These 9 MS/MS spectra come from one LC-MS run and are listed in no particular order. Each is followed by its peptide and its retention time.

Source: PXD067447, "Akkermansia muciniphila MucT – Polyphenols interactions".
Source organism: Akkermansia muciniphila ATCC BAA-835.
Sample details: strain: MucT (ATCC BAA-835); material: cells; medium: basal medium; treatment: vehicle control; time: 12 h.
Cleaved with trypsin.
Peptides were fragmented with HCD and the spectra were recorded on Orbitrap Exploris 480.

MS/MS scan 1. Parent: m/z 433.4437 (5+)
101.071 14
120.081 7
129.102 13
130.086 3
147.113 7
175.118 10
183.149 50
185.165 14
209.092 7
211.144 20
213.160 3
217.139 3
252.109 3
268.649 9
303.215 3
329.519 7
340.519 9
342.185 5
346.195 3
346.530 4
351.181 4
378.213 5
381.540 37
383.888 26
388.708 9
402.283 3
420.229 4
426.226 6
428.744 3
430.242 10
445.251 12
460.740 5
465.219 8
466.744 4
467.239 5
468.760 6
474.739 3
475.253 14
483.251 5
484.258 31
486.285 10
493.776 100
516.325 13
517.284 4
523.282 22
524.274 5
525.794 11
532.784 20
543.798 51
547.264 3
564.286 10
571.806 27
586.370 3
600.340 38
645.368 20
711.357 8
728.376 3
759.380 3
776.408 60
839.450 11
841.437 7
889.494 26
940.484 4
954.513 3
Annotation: 175.118 y1; 303.215 y2; 402.283 y3; 516.325 y4; 645.368 y5; 776.408 y6; 388.708 y6++; 889.494 y7; 445.251 y7++; 493.776 y8++; 329.519 y8+++; 351.181 b3; 465.219 b4; 564.286 b5; 711.357 b6; 839.450 b7; 420.229 b7++; 484.258 b8++; 532.784 b9++; 759.380 y6-NH3; 547.264 b5-NH3; 475.253 b8-H2O++; 524.274 b9-NH3++; 183.149 internal PI-CO; 211.144 internal PI; 252.109 internal NH; 342.185 internal PLM; 101.071 imm. Q; 120.081 imm. F
Match: VNHNVFKQPIPLMENVKR (confidence 99%)
Retention time: 24.2 min

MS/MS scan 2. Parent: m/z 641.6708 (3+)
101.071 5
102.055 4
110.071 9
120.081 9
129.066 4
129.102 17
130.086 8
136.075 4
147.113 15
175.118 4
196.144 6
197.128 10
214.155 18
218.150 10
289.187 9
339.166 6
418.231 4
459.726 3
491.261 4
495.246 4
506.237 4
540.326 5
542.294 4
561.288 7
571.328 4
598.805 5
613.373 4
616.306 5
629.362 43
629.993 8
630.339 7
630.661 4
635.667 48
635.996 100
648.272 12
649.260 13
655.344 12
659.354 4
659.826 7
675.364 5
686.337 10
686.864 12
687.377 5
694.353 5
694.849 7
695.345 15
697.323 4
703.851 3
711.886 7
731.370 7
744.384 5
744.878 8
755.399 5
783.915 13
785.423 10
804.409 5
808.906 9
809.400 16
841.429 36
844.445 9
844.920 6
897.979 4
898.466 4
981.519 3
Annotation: 147.113 y1; 218.150 y2; 289.187 y3; 418.231 y4; 675.364 y7; 804.409 y8; 629.362 y12++; 755.399 y14++; 783.915 y15++; 841.429 y16++; 561.288 y16+++; 897.979 y17++; 703.851 b13++; 129.102 y1-H2O; 130.086 y1-NH3; 339.166 b3-H2O; 648.272 b6-H2O; 649.260 b6-NH3; 459.726 b8-NH3++; 495.246 b9-NH3++; 616.306 b11-NH3++; 659.826 b12-NH3++; 694.849 b13-H2O++; 695.345 b13-NH3++; 744.384 b14-H2O++; 744.878 b14-NH3++; 808.906 b15-H2O++; 809.400 b15-NH3++; 844.920 b16-NH3++; 101.071 a1; 214.155 a2; 635.667 p-H2O+++; 635.996 p-NH3+++; 102.055 imm. E; 110.071 imm. H
Match: QIDGHDIRAIESAVEAAK (confidence 99%)
Retention time: 32.4 min

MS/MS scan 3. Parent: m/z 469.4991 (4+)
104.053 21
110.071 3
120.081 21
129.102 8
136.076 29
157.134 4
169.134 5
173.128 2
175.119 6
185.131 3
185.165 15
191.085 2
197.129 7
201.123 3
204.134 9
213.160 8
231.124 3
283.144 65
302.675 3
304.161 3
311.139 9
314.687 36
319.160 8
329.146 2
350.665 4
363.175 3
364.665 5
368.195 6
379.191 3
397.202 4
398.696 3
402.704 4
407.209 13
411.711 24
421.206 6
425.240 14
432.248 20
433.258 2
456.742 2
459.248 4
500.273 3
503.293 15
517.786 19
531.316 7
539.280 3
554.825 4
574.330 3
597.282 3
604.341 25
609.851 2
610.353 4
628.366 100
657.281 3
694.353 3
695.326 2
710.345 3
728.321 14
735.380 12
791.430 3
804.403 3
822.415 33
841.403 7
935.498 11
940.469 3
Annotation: 175.119 y1; 304.161 y2; 503.293 y4; 604.341 y5; 302.675 y5++; 735.380 y6; 368.195 y6++; 822.415 y7; 411.711 y7++; 935.498 y8; 517.786 y9++; 574.330 y10++; 609.851 y11++; 539.280 y14+++; 397.202 b3; 657.281 b5; 329.146 b5++; 728.321 b6; 364.665 b6++; 841.403 b7; 421.206 b7++; 940.469 b8; 804.403 y7-H2O; 402.704 y7-H2O++; 459.248 y8-H2O++; 379.191 b3-H2O; 104.053 imm. M; 110.071 imm. H
Match: MKHMEAIVLSMTAKER (confidence 99%)
Retention time: 24.9 min

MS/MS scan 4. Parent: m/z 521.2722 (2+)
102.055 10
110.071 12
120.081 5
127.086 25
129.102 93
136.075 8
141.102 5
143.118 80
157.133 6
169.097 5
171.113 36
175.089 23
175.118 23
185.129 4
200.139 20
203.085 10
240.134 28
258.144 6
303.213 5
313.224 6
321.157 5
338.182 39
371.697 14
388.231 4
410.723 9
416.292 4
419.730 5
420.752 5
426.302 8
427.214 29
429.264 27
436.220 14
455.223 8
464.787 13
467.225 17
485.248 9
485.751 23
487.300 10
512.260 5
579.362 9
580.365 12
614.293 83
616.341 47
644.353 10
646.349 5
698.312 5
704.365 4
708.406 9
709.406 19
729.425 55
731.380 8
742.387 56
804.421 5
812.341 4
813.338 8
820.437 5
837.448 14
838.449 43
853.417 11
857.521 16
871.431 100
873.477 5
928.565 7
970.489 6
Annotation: 175.118 y1; 338.182 y2; 467.225 y3; 614.293 y4; 742.387 y5; 371.697 y5++; 871.431 y6; 436.220 y6++; 970.489 y7; 485.751 y7++; 171.113 b2; 704.365 b6; 321.157 y2-NH3; 853.417 y6-H2O; 427.214 y6-H2O++; 143.118 a2; 240.134 internal EK-H2O; 258.144 internal EK; 102.055 imm. E; 120.081 imm. F; 136.075 imm. Y
Match: AVEKFEYR (confidence 99%)
Likely interfering peptide: IAKIEVVNR (2+, m/z 521.33): 185.129 b2; 313.224 b3; 388.231 y3; 487.300 y4; 616.341 y5; 729.425 y6; 857.521 y7
Retention time: 13.7 min

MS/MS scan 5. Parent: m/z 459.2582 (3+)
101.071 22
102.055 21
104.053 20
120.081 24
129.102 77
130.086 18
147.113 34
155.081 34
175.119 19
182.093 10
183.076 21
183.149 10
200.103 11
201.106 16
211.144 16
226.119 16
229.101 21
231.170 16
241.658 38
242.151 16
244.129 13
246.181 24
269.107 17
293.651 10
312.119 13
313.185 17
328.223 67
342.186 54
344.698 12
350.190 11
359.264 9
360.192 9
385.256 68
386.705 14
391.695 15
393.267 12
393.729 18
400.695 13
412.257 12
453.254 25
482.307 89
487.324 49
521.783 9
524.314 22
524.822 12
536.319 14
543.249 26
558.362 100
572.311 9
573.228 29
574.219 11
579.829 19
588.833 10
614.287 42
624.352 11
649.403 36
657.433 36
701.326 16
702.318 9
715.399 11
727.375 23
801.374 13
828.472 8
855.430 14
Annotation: 147.113 y1; 246.181 y2; 359.264 y3; 487.324 y5; 558.362 y6; 657.433 y7; 393.267 y8++; 524.314 y10++; 588.833 y11++; 624.352 y12++; 200.103 b2; 129.102 y1-H2O; 130.086 y1-NH3; 579.829 y11-H2O++; 182.093 b2-H2O; 183.076 b2-NH3; 312.119 b3-NH3; 573.228 b5-H2O; 574.219 b5-NH3; 701.326 b6-H2O; 702.318 b6-NH3; 801.374 b7-NH3; 400.695 b7-H2O++; 101.071 a1; 453.254 p-H2O+++; 242.151 internal GAL; 313.185 internal AGAL; 102.055 imm. E; 120.081 imm. F
Match: QAEFDKVAGALVK (confidence 99%)
Likely interfering peptide: AGREEALQMLEKKDTLPPIR (5+, m/z 459.86): 175.119 y1; 385.256 y3; 482.307 y4; 543.249 b5; 614.287 b6; 727.375 b7; 855.430 b8
Retention time: 26.7 min

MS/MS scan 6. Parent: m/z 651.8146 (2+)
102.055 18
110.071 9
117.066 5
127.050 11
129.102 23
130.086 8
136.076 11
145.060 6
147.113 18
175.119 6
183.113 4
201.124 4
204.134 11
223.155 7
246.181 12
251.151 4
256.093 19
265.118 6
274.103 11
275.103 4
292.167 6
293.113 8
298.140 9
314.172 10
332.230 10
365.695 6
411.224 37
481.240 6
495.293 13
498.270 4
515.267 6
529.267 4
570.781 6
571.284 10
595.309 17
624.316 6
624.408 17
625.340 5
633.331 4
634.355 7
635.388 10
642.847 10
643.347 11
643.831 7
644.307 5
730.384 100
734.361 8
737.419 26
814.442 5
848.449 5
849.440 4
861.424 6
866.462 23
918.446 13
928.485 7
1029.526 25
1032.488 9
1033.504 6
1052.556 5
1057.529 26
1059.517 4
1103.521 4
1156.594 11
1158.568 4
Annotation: 147.113 y1; 204.134 y2; 332.230 y3; 495.293 y4; 737.419 y6; 866.462 y7; 1029.526 y8; 515.267 y8++; 1158.568 y9; 145.060 b2; 274.103 b3; 129.102 y1-H2O; 130.086 y1-NH3; 848.449 y7-H2O; 849.440 y7-NH3; 570.781 y9-H2O++; 127.050 b2-H2O; 256.093 b3-H2O; 117.066 a2; 102.055 imm. E; 136.076 imm. Y
Match: GSEYELEYKGK (confidence 99%)
Likely interfering peptide: LSANGMPSASAAAR (2+, m/z 652.33): 175.119 y1; 201.124 b2; 633.331 y7; 730.384 y8; 861.424 y9; 918.446 y10; 1032.488 y11; 1103.521 y12
Retention time: 15.6 min

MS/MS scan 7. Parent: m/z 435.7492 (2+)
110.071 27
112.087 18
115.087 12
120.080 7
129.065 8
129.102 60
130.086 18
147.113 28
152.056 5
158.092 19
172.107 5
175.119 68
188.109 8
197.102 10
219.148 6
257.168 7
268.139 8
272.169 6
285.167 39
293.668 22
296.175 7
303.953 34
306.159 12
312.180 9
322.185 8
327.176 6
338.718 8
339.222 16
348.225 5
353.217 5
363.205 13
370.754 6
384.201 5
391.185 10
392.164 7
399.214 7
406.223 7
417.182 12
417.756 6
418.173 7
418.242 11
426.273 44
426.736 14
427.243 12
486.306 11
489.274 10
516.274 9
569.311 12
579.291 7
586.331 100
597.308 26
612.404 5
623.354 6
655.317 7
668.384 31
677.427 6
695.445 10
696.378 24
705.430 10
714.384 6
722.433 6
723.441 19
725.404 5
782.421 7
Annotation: 175.119 y1; 418.242 y4; 489.274 y5; 586.331 y6; 293.668 y6++; 129.065 b2; 285.167 b3; 597.308 b7; 696.378 b8; 158.092 y1-NH3; 725.404 y7-NH3; 363.205 y7-NH3++; 782.421 y8-NH3; 268.139 b3-NH3; 257.168 a3; 569.311 a7; 668.384 a8; 112.087 imm. R-NH3
Match: AGRPAGSVR (confidence 99%)
Retention time: 6.5 min

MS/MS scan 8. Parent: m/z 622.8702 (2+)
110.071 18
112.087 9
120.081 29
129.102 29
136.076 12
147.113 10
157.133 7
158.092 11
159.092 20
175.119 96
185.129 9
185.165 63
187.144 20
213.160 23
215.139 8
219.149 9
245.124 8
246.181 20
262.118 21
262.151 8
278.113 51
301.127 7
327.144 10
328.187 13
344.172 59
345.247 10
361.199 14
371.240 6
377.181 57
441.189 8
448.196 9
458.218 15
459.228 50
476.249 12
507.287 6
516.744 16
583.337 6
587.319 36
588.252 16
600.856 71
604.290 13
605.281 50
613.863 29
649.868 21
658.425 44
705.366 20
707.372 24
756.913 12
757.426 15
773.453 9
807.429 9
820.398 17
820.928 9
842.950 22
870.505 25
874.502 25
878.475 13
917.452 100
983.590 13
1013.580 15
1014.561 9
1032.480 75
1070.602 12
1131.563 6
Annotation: 175.119 y1; 262.151 y2; 658.425 y6; 773.453 y7; 874.502 y8; 215.139 b2; 371.240 b3; 587.319 b5; 757.426 b7; 870.505 b8; 983.590 b9; 158.092 y1-NH3; 245.124 y2-NH3; 1013.580 y9-NH3; 507.287 y9-NH3++; 187.144 a2; 613.863 p-H2O++; 112.087 imm. R-NH3
Match: TLRTDGIIISR (confidence 99%)
Retention time: 21.3 min

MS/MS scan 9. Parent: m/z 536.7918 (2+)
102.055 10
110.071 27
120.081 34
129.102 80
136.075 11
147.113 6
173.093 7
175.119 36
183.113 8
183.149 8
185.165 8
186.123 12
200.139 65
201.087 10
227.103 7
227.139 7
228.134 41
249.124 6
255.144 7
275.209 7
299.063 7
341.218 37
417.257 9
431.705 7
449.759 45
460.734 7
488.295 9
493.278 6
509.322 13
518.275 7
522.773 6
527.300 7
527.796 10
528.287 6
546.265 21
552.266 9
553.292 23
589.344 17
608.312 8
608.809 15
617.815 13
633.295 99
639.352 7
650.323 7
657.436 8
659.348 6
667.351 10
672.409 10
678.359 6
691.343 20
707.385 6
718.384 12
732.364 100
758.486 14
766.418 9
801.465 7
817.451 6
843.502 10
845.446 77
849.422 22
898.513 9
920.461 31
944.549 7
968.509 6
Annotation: 175.119 y1; 546.265 y5; 633.295 y6; 732.364 y7; 845.446 y8; 228.134 b2; 341.218 b3; 200.139 a2; 102.055 imm. E
Match: NLLVSGANER (confidence 99%)
Likely interfering peptide: NGERPLVFEGKAMETANKR (4+, m/z 537.53): 417.257 y3; 488.295 y4; 589.344 y5; 667.351 b6; 718.384 y6; 766.418 b7; 849.422 y7; 920.461 y8
Retention time: 17.7 min